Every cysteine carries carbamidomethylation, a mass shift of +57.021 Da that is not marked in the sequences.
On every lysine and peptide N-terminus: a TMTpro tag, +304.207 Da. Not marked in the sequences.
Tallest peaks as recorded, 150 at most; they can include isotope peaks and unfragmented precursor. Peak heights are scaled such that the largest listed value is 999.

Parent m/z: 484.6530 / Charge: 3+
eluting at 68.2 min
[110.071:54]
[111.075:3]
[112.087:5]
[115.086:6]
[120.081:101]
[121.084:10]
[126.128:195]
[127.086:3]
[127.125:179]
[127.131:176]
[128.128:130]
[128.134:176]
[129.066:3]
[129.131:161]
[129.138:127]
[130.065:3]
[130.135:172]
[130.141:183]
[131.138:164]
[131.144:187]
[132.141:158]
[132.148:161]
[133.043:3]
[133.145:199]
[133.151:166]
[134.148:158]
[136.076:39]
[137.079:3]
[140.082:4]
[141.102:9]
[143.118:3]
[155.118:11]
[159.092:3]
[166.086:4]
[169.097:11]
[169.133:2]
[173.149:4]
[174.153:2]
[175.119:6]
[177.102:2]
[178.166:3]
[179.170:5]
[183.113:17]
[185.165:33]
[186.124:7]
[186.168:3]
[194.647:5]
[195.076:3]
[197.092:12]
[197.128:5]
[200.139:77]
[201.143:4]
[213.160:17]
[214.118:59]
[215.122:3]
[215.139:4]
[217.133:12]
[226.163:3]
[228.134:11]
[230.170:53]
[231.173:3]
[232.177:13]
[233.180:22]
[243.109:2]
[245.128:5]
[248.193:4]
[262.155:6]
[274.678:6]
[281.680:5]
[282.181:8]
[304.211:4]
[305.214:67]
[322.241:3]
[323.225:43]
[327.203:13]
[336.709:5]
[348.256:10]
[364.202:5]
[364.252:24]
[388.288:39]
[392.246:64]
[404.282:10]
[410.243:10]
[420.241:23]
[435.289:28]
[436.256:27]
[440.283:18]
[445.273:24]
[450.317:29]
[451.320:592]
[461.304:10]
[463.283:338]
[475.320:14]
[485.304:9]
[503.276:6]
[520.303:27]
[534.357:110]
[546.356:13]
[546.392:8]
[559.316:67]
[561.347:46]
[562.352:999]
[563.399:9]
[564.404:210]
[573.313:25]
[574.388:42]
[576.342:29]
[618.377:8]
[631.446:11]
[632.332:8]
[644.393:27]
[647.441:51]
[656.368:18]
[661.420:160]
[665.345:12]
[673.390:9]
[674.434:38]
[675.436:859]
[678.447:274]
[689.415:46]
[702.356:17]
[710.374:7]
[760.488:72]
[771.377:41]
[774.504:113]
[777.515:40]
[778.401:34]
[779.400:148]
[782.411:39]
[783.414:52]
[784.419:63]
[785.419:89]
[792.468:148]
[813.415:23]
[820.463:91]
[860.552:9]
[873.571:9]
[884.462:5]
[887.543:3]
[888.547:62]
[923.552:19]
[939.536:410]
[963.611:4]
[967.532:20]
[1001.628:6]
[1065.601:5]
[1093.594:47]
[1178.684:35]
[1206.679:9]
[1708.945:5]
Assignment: SAVLVNLK
Match probability: 99%
Error: +0.2 ppm; Share of listed intensity explained: 74%; Cleavages seen: 7 of 7; Protein match: Roundabout guidance receptor 2 (Robo2, A0ABK0LCL0); Position in protein: 696-703; Observed mass: 1450.937 Da; Order taken from the database: none
Interpreted peaks: [(451.320, "y_1"), (226.163, "y_1++"), (564.404, "y_2"), (678.447, "y_3"), (777.515, "y_4"), (392.246, "b_1"), (463.283, "b_2"), (562.352, "b_3"), (675.436, "b_4"), (774.504, "b_5"), (888.547, "b_6"), (1001.628, "b_7"), (546.392, "y_2-H2O"), (661.420, "y_3-NH3"), (760.488, "y_4-NH3"), (873.571, "y_5-NH3"), (445.273, "b_2-H2O"), (364.252, "a_1"), (435.289, "a_2"), (534.357, "a_3"), (647.441, "a_4"), (860.552, "a_6"), (185.165, "internal VL-CO"), (186.124, "internal VN-CO"), (200.139, "internal NL-CO"), (213.160, "internal VL"), (214.118, "internal VN"), (228.134, "internal NL"), (327.203, "internal LVN"), (440.283, "internal LVNL"), (305.214, "cleaved tag"), (126.128, "tag reporter"), (127.125, "tag reporter"), (127.131, "tag reporter"), (128.128, "tag reporter"), (128.134, "tag reporter"), (129.131, "tag reporter"), (129.138, "tag reporter"), (130.135, "tag reporter"), (130.141, "tag reporter"), (131.138, "tag reporter"), (131.144, "tag reporter"), (132.141, "tag reporter"), (132.148, "tag reporter"), (133.145, "tag reporter"), (133.151, "tag reporter"), (134.148, "tag reporter"), (186.168, "internal VL-CO 13C"), (201.143, "internal NL-CO 13C"), (215.122, "internal VN 13C")]

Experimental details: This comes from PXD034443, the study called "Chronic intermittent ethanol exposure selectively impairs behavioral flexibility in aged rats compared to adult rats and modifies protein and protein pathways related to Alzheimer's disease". Sample source (organism): Rattus norvegicus. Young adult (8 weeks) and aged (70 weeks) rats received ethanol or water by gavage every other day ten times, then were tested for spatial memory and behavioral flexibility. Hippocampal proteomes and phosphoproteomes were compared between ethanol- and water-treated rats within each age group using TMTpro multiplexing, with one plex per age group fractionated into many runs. Peptides were generated by digestion with trypsin. Which instrument? Q Exactive HF.